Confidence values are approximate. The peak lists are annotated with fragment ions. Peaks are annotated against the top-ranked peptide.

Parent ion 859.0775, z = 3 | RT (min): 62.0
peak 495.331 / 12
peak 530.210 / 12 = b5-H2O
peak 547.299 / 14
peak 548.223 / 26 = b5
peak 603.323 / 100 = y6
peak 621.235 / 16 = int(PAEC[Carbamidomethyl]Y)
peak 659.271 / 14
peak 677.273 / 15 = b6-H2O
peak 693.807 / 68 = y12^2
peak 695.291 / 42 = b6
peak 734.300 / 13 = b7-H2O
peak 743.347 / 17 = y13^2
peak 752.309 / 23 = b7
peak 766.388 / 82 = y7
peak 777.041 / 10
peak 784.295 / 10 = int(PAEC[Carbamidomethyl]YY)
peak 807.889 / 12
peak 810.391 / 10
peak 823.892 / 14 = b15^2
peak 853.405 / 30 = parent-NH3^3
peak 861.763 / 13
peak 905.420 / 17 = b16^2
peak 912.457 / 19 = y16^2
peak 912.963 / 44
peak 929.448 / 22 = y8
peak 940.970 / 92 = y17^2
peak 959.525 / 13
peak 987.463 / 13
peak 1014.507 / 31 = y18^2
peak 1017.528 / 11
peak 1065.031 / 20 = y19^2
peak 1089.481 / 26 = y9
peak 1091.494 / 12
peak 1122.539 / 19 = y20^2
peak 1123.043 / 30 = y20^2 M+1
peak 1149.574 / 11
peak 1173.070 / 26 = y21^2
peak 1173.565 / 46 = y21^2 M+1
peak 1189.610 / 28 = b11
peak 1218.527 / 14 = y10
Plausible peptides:
- TETDTFGPIKVPAEC[Carbamidomethyl]YYGAQTAR | 99%
Calculated monoisotopic mass: 2574.2061 Da
Precursor mass error: +1.8 ppm
Share of listed intensity explained: 82%
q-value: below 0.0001
Precursor neutral mass: 2574.211 Da

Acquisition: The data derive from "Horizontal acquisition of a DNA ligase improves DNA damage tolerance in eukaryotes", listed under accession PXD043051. Sample species: Adineta vaga. Experimental condition: material: whole animal soluble protein extract. The proteins were cleaved with trypsin. Spectra from timsTOF Pro.